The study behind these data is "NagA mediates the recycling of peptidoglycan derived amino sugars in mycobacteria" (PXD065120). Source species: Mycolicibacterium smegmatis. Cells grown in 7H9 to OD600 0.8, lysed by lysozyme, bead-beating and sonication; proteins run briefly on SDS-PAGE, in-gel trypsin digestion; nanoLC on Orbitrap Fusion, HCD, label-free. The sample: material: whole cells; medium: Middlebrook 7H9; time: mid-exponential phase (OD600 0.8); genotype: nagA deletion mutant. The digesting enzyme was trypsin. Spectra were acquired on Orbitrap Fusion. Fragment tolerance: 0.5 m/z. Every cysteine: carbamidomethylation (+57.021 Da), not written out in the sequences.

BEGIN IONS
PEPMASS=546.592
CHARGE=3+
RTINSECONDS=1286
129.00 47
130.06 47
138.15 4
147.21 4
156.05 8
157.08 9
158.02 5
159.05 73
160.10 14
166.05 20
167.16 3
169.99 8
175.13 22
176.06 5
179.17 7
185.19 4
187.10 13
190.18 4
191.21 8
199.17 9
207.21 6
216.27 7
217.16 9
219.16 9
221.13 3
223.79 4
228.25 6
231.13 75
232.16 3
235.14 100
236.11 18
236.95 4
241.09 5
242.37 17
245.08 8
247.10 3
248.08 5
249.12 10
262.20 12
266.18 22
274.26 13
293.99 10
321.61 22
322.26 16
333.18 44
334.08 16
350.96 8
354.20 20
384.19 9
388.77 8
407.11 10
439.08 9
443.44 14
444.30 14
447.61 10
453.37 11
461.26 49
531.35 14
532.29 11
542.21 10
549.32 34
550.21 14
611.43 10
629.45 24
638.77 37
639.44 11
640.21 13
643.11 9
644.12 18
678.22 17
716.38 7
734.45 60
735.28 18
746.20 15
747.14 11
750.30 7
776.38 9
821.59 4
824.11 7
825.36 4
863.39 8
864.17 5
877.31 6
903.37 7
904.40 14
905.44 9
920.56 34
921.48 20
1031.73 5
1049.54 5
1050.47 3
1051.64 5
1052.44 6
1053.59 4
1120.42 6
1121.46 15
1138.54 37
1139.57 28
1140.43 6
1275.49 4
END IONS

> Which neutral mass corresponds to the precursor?
Mass (neutral) 1636.754 Da, computed as (m/z − 1.00728) × 3.

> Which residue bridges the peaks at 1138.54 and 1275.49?
Gap 136.95: histidine (H), residue mass 137.06.

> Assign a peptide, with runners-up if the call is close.
- KHPHSMGEWSQASR (prob. 0.99)

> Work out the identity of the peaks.
mz,ion
157.08,y1-H2O
159.05,Imm-W
175.13,y1
231.13,y4 2+
248.08,b2-H2O
249.12,b2-NH3
262.20,y2
266.18,b2
333.18,y3
461.26,y4
629.45,y11-H2O 2+
638.77,y11 2+
716.38,y6-H2O
734.45,y6
735.28,y6 isotope
863.39,y7
903.37,y8-NH3
904.40,b8
905.44,b8 isotope
920.56,y8
921.48,y8 isotope
1121.46,y10-NH3
1138.54,y10
1139.57,y10 isotope
1275.49,y11

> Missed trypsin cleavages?
It contains 1, located after K1.

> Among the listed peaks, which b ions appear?
b2 and b8.

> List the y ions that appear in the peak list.
y1, y2, y3, y4, y6, y7, y8, y10 and y11.

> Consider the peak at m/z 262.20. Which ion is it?
The ion observed at m/z 262.20 is y2. It represents the last 2 residues (SR), charge 1+.